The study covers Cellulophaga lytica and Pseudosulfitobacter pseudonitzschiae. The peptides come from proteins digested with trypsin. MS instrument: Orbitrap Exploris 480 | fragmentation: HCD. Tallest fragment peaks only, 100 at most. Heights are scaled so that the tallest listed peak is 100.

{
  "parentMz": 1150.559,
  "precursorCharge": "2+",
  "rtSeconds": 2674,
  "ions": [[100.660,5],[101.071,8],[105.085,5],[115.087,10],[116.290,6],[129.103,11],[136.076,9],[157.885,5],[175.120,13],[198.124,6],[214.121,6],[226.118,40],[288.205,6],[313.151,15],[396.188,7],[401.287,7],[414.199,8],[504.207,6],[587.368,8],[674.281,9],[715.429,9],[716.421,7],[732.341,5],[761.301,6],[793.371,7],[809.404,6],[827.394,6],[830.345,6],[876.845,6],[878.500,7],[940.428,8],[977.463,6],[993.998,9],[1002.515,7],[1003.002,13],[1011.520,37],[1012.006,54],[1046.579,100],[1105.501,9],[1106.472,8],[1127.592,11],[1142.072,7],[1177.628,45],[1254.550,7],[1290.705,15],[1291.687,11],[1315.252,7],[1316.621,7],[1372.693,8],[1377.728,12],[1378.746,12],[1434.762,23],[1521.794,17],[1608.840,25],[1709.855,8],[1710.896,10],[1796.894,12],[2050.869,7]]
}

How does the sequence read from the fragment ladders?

Charge 2+ and m/z 1150.559 put the neutral mass of the precursor at 2299.103 Da.

y series from the C-terminal end, starting value H2O + H+ (19.018):
y1 175.120: +156.102 = R
y2 288.205: +113.085 = L/I
y3 401.287: +113.082 = L/I
y4 587.368: +186.081 = W
y5 715.429: +128.061 = Q
y6 878.500: +163.071 = Y
y8 1046.579: +168.079 = perhaps A + P (order unknown)
y9 1177.628: +131.049 = M
y10 1290.705: +113.077 = L/I
y11 1377.728: +87.023 = S
y12 1434.762: +57.034 = G
y13 1521.794: +87.032 = S
y14 1608.840: +87.046 = S
Final y -> MH+: 691.27 = a gap of unknown composition

These singly charged ions give only part of the sequence: <691.27>SSGSLM<168.079>YQWLLR. Mass does not tell L from I, so L stands for either.

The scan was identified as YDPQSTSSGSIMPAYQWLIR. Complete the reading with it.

YDPQST accounts for the 691.27 gap (calc. 691.281).
PA accounts for the 168.079 gap (calc. 168.090).
Peptide mass: 2299.094 Da (calculated).

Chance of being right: 99%
Marked peaks: {"175.12": "y1 +R", "288.21": "y2 +I", "401.29": "y3 +L", "587.37": "y4 +W", "715.43": "y5 +Q", "878.50": "y6 +Y", "1046.58": "y8 +PA", "1177.63": "y9 +M", "1290.71": "y10 +I", "1377.73": "y11 +S", "1434.76": "y12 +G", "1521.79": "y13 +S", "1608.84": "y14 +S", "1709.86": "y15 +T", "1796.89": "y16 +S", "1011.52": "y18 2+ +PQ", "504.21": "b4", "1254.55": "b12", "1002.52": "y18-H2O 2+", "1003.00": "y18-NH3 2+", "674.28": "b6-H2O", "761.30": "b7-H2O", "1105.50": "b11-H2O", "1106.47": "b11-NH3", "198.12": "internal-PQ-CO", "226.12": "internal-PQ", "313.15": "internal-PQS", "414.20": "internal-PQST", "101.07": "imm(Q)", "136.08": "imm(Y)"}